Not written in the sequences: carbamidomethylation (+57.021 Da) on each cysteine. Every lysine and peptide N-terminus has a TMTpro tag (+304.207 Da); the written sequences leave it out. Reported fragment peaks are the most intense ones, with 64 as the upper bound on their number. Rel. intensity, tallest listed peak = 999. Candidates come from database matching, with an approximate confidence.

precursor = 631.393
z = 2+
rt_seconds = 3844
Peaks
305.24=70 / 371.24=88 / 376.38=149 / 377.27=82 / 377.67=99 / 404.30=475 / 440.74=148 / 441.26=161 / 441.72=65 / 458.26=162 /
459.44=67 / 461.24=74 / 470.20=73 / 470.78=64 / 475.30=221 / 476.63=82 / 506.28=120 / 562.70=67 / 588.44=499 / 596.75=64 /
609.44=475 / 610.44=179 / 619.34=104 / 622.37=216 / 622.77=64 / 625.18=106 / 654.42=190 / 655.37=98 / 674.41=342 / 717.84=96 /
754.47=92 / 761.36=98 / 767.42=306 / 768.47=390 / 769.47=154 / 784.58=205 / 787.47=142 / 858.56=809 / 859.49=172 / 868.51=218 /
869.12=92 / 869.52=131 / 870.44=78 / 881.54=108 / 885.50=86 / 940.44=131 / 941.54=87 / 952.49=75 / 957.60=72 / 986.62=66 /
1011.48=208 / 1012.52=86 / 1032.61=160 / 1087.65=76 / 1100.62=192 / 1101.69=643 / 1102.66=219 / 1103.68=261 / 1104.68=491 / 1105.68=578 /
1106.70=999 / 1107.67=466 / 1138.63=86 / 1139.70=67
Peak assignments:
376.38 a1
377.27 y3
404.30 b1
461.24 y4-NH3
475.30 b2
588.44 b3
622.37 prec-H2O++
674.41 y6
784.58 b5
787.47 y7
858.56 y8
859.49 y8 M+1
885.50 b6
986.62 b7
1087.65 b8
Proposed peptides:
1. VALPVTTTR [confident]
Modified residues: only the fixed ones
Molecular formula: C50[13C]7H101N13[15N]2O16
Theoretical neutral mass: 1260.7726 Da
Bond coverage: 7 of 8
Measured neutral mass: 1260.771 Da
Order not fixed by the main ion series: P4-V5

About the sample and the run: The sample was obtained from Streptomyces formicae. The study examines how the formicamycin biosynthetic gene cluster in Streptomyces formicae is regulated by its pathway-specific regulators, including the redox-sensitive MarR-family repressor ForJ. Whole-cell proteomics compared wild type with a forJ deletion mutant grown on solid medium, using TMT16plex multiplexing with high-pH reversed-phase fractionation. Enzyme: trypsin. Acquisition details: instrument Orbitrap Eclipse, fragmentation CID. Fragment masses are of low resolution, good to about 0.5 m/z.